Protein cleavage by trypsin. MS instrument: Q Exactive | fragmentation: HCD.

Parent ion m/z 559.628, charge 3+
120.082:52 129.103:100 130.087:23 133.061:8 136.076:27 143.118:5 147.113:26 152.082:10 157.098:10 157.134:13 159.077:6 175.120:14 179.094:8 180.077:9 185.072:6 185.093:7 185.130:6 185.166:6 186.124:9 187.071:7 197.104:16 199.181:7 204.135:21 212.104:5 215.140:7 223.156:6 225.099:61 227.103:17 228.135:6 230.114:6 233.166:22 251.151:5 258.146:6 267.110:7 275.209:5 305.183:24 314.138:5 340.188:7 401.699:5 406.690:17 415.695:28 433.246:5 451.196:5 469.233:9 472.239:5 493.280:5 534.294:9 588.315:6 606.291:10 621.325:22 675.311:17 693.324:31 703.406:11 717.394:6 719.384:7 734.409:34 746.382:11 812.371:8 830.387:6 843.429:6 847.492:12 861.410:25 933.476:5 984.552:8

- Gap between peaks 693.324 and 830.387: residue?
  A residue mass of 137.059, that of histidine (H), matches the observed gap of 137.063.

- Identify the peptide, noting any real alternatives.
  1. HSPEIEHILSTQTGK	very high, 99%

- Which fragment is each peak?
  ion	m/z
y1+	147.113
y2+	204.135
y3+	305.183
y4+	433.246
y5+	534.294
y6+	621.325
y7+	734.409
y8+	847.492
y9+	984.552
b2+	225.099
b4+	451.196
b6+	693.324
b7+	830.387
b7++	415.695
b8++	472.239
y1-H2O+	129.103
y1-NH3+	130.087
y2-H2O+	186.124
b6-H2O+	675.311
b7-H2O+	812.371
b7-H2O++	406.690
a2+	197.104
internal-SP-CO	157.098
internal-TG	159.077
internal-SP	185.093
internal-TQ-H2O	212.104
internal-HI-CO	223.156
internal-PE	227.103
internal-TQ	230.114
internal-HI	251.151
internal-EH	267.110
internal-SPE	314.138
internal-PEI	340.188
internal-PEIE	469.233
internal-IEHI	493.280
internal-PEIEH	606.291